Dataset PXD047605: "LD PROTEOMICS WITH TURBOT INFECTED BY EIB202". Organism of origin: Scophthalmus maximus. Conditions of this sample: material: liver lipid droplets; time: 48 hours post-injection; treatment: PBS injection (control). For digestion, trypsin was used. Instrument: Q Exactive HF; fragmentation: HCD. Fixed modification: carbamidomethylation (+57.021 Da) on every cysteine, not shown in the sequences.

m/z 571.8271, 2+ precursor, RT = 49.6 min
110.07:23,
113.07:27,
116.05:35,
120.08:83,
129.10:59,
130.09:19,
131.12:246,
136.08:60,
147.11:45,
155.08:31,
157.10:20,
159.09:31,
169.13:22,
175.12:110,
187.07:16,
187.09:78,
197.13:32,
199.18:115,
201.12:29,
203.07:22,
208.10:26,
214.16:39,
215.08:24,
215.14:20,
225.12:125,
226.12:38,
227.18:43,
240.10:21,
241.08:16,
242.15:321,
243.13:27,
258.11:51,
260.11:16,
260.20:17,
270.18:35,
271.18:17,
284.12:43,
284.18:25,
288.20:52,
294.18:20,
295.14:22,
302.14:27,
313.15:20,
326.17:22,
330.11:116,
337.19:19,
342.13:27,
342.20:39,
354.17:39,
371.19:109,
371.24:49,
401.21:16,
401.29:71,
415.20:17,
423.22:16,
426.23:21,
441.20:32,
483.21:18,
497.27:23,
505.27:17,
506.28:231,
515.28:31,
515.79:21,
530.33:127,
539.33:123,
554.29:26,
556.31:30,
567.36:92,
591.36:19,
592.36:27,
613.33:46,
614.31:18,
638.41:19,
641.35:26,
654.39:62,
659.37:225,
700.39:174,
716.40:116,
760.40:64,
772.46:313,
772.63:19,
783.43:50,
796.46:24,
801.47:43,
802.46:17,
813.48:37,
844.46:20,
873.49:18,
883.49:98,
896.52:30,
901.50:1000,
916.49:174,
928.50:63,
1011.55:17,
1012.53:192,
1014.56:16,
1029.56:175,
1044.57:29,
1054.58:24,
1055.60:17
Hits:
#1 IQELEELLR	very strong
Mods: none | Chemical formula: C50H87N13O17 | Precursor error: +4.7 ppm | Share of listed intensity explained: 54% | Bond coverage: 8 of 8 | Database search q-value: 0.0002 | Measured neutral mass: 1141.640 Da
Peaks accounted for: 175.12: y1; 199.18: internal LL-CO; 214.16: a2; 215.14: internal EL-CO; 225.12: b2-NH3; 227.18: internal LL; 240.10: internal QE-H2O; 242.15: b2; 243.13: internal EL; 258.11: internal QE; 271.18: y2-NH3; 288.20: y2; 354.17: b3-NH3; 371.19: b3; 401.29: y3; 506.28: y8-H2O++; 515.28: y8++; 530.33: y4; 641.35: y5-H2O; 659.37: y5; 772.46: y6; 883.49: y7-H2O; 901.50: y7; 1011.55: y8-H2O; 1012.53: y8-NH3; 1029.56: y8
Probably co-isolated: DSVVMQSALESPVPVR (3+), giving 203.07: b2; 302.14: b3; 371.24: y3; 401.21: b4; 567.36: y5; 654.39: y6; 783.43: y7; 896.52: y8